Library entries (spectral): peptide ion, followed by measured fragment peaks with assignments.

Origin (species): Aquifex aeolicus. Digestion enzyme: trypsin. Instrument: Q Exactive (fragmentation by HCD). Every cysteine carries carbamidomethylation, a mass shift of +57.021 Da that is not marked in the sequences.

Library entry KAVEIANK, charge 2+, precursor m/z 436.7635
744.425 100 (y(7))
673.388 72 (y(6))
428.252 58 (b(4))
332.193 37 (y(3))
261.156 35 (y(2))
574.320 30 (y(5))
226.119 29
445.277 27 (y(4))
300.155 23 (int(AVE))
183.113 20 (b(2)-NH3)
727.401 18 (y(7)-NH3)
155.118 16
413.240 16 (int(AVEI))
612.370 15 (b(6))
541.335 14 (b(5))
244.129 13 (y(2)-NH3)
200.139 13 (b(2))
229.118 11 (int(VE))
299.208 11 (b(3))
297.155 10
411.224 10 (b(4)-NH3)
171.113 8 (int(AV))
342.204 8 (int(VEI))
726.416 8 (b(7))
524.310 8 (b(5)-NH3)
484.277 7
315.166 7 (y(3)-NH3)
595.349 7 (b(6)-NH3)
182.129 7 (b(2)-H2O)
513.341 7 (a(5))
410.242 6 (b(4)-H2O)
709.392 6 (b(7)-NH3)
183.149 6
281.197 6 (b(3)-H2O)
556.310 6 (y(5)-H2O)
282.179 5 (b(3)-NH3)
209.090 5
419.737 5
656.365 5 (y(6)-NH3)
499.288 4
299.171 4 (int(IAN))
419.246 4
754.409 4
584.377 4 (a(6))
243.144 4 (y(2)-H2O)
710.384 4
429.197 4
314.174 4
385.246 3
523.323 3 (b(5)-H2O)
371.192 3
186.087 3 (int(AN))
201.123 3 (int(VE-CO))
427.761 3 (prec-H2O++)
496.310 3
271.213 3 (a(3))
185.128 2 (int(IA))
227.102 2
315.638 2
175.119 2
365.221 2
539.283 2
594.359 2 (b(6)-H2O)
428.311 2
Certainty: 0.99